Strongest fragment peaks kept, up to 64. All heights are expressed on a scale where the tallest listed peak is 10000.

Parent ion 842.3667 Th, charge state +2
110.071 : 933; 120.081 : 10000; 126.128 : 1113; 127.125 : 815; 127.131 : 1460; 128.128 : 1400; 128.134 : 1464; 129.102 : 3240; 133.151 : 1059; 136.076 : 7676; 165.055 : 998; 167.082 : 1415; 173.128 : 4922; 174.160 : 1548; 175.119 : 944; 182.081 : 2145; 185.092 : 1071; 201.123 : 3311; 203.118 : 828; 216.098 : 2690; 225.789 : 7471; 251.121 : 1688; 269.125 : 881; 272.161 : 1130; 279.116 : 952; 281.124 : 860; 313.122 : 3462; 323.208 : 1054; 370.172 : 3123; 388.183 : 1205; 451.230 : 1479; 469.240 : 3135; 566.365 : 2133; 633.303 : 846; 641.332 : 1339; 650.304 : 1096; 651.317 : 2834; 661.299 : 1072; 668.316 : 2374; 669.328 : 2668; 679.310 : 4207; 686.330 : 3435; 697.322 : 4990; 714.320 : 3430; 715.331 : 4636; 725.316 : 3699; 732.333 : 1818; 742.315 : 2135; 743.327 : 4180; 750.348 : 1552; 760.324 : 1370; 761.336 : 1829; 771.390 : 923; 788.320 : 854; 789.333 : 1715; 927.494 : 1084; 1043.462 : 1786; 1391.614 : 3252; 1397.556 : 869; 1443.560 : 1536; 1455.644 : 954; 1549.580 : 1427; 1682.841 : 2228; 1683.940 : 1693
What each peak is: F immonium = 120.081, Y immonium = 136.076, y2+ = 313.122, b5-H2O+ = 469.240, b4-H2O+ = 370.172, b2+ = 216.098, y1+ = 182.081, b11-H2O+ = 1043.462, b4+ = 388.183, internal ATV = 272.161, b3-H2O+ = 269.125
Assignment: NTATVLDSDGSYFMY
ID confidence: 80%
Runners-up: none found
Observed mass: 1682.719 Da

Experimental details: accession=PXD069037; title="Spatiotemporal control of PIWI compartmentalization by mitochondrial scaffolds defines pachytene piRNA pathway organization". The specimen is from Mus musculus. Sample details: material: testis; genotype: wild type; time: adult; extract: immunoprecipitate. The protease here was trypsin. Run on Q Exactive. Where isotope peaks gave a fragment's charge, it was converted to its singly charged m/z.